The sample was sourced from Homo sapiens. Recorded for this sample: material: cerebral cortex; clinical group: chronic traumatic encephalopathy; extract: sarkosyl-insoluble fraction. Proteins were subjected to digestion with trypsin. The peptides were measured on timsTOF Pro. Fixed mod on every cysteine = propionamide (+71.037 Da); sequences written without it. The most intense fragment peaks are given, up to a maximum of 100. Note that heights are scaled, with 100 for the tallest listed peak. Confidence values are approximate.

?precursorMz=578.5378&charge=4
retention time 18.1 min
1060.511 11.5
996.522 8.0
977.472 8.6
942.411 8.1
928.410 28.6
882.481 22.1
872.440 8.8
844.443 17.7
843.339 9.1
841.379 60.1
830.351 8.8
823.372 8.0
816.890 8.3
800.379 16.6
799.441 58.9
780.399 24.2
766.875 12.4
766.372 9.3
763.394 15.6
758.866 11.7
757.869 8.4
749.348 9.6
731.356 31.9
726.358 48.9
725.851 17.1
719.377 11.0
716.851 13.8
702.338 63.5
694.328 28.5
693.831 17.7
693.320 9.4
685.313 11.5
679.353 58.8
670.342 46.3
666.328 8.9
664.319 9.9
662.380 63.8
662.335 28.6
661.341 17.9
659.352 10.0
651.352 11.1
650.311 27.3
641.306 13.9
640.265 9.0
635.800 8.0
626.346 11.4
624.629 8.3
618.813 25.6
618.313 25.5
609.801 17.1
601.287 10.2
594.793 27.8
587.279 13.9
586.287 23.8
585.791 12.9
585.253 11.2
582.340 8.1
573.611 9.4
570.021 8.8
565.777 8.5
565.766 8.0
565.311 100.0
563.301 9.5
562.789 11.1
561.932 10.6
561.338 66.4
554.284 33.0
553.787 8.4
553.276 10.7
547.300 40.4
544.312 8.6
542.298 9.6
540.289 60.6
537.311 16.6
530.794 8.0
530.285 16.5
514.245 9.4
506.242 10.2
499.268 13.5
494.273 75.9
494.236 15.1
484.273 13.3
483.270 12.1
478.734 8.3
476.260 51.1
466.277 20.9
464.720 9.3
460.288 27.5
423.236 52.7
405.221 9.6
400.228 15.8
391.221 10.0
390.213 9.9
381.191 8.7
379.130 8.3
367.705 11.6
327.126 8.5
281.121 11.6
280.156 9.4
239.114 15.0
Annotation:
m/z 460.288: y4+
m/z 561.338: y5+ +T
m/z 662.380: y6+ +T
m/z 799.441: y7+ +H
m/z 400.228: y7++
m/z 1060.511: y9+ +NM[+15.9949]
m/z 594.793: y10++ +Q
m/z 702.338: y12++ +SQ
m/z 766.372: y13++ +Q
m/z 816.890: y14++ +T
m/z 239.114: b2+ +HT
m/z 423.236: b4+ +AL
m/z 494.273: b5+ +A
m/z 565.311: b6+ +A
m/z 679.353: b7+ +N
m/z 780.399: b8+ +T
m/z 544.312: y5-NH3+
m/z 391.221: y7-H2O++
m/z 882.481: y8-CH4SO+
m/z 996.522: y9-CH4SO+
m/z 585.791: y10-H2O++
m/z 586.287: y10-NH3++
m/z 650.311: y11-NH3++
m/z 670.342: y12-CH4SO++
m/z 693.831: y12-NH3++
m/z 405.221: b4-H2O+
m/z 476.260: b5-H2O+
m/z 547.300: b6-H2O+
m/z 661.341: b7-H2O+
m/z 662.335: b7-NH3+
m/z 977.472: b10-H2O+
m/z 553.276: b11-H2O++
m/z 466.277: a5+
m/z 537.311: a6+
m/z 694.328: y12-NH3++ isotope
m/z 766.875: y13++ isotope
Best hit: HTALAANTQSQQNM[+15.9949]HTTTLAR 99%
Formula: C93H155N33O34S
Calculated mass: 2310.1135 Da
Bonds covered: 13 of 20
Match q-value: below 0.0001
Residues whose order the peaks leave open: H1-T2, A3-L4, S10-Q11, N13-M14, T18-R21
Likely also present: GGLSDGEGPPGGR (2+), giving y5+ 483.270, y6+ 540.289, y8+ 726.358, y9+ 841.379, y10+ 928.410